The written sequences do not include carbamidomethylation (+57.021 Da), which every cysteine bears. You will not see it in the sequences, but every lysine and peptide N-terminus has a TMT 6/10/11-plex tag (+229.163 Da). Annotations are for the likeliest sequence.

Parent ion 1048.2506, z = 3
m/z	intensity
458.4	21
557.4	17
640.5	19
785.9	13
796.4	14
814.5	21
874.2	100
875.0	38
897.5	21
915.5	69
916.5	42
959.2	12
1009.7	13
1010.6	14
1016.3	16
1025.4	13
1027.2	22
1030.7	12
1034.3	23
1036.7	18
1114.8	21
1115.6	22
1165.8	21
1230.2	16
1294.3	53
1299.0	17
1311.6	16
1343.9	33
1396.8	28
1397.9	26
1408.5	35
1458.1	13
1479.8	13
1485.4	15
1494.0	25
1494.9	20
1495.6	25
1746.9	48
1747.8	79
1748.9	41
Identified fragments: {"458.4": "b2 or b7^2", "557.4": "b3", "796.4": "b6-18", "814.5": "b6", "874.2": "y14^2", "897.5": "b7-18", "915.5": "b7", "916.5": "b7 M+1", "959.2": "y16^2", "1009.7": "y17^2", "1010.6": "b19-18^2", "1114.8": "y19^2", "1396.8": "b12", "1397.9": "b12 M+1", "1479.8": "y11", "1494.0": "b13", "1494.9": "b13 M+1", "1746.9": "y14"}
Peptide: VEVGSITPLTAVPGLGEMGKEETLTR
Chance of being right: 90%
PTMs: only the fixed ones | Chemical formula: C132[13C]8H238N32[15N]2O44S | Precursor error: -1.9 ppm | Explained intensity: 48% | Bond coverage: 8 of 25 | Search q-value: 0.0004 | Measured neutral mass: 3141.730 Da | Residues whose order the peaks leave open: V1-V3, G4-I6, P8-L9, A11-V12, G14-L15, G16-R26

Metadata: Sample: Homo sapiens. Digestion of the proteins employed trypsin. MS instrument: Orbitrap Fusion Lumos | fragmentation: CID. Fragment m/z values are accurate only to about 0.5.